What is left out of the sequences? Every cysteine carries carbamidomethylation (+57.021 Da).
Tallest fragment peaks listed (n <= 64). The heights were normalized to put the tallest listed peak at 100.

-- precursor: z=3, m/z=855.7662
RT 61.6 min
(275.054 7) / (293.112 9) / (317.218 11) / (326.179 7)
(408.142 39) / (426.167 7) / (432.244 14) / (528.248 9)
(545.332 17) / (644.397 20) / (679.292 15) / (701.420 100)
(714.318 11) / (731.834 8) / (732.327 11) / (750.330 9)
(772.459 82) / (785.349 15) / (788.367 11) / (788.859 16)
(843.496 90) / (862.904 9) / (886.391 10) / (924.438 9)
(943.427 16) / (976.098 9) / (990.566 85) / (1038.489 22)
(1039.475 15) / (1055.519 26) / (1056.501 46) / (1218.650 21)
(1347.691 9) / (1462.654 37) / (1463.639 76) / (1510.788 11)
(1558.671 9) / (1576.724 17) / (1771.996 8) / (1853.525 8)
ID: NGADGLNAATGIYEDLFAAGVIDAVK [0.99]
PTMs: none; Chemical formula: C113H177N29O39; Calculated monoisotopic mass: 2564.2758 Da; Precursor error: +0.4 ppm; Backbone bonds with an ion: 11 of 25; Source protein: Chaperonin GroEL (groL2, A0A0D8FWT3); Position in protein: 474-499; Precursor neutral mass: 2564.277 Da
Peaks accounted for: y3+ (317.218); y4+ (432.244); y5+ (545.332); y6+ (644.397); y7+ (701.420); y8+ (772.459); y9+ (843.496); y10+ (990.566); y14+ (1510.788); b6+ (528.248); b12+ (1055.519); b15+ (1462.654); b12-NH3+ (1038.489); YE internal (293.112); YED internal (408.142)

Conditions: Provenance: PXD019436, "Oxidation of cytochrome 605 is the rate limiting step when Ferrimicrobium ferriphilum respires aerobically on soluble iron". The sample was taken from Ferrimicrobium acidiphilum DSM 19497. Sample details: strain: DSM 19497; material: cells. The peptides come from proteins digested with trypsin. Spectra from Orbitrap Fusion, fragmentation method HCD.